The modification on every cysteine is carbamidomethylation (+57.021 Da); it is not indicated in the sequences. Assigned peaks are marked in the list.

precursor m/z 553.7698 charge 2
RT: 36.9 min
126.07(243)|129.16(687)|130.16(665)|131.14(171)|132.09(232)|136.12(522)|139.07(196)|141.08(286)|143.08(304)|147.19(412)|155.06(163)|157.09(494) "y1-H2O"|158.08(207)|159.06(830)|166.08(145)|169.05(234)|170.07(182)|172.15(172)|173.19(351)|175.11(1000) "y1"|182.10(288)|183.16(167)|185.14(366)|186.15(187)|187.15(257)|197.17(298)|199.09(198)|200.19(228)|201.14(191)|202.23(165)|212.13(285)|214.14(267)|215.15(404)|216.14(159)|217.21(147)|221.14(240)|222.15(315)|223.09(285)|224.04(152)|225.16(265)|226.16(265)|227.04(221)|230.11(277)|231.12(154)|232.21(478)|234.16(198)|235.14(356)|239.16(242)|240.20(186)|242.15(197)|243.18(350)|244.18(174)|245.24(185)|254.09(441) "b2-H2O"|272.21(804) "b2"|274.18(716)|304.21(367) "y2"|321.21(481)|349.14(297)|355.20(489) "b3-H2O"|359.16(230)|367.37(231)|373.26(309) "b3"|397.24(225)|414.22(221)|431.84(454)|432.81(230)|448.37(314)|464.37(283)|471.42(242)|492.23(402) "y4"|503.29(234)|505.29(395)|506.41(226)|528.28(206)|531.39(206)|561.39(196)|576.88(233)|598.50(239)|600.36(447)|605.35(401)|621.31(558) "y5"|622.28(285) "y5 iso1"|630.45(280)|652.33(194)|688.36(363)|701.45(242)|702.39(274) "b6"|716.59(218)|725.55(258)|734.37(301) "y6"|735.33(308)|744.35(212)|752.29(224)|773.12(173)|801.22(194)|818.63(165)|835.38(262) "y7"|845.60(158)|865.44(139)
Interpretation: (ac)-TQTLESTER
Estimated probability: 99%
Next best: none in contention
Mods: acetylation on the N-terminus; Theoretical neutral mass: 1105.5251 Da; Error: -0.1 ppm; Backbone bonds with an ion: 7 of 8; From protein: Alkylhydroperoxidase AhpD core (MSMEI_6202, I7FUP6); Precursor neutral mass: 1105.525 Da; Order taken from the database: T1-Q2

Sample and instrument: The sample was prepared from Mycolicibacterium smegmatis. Experimental condition: material: whole cells; medium: Middlebrook 7H9; time: mid-exponential phase (OD600 0.8); genotype: wild type. Protein cleavage by trypsin. The measurements were made on Orbitrap Fusion. Fragment tolerance: 0.5 m/z.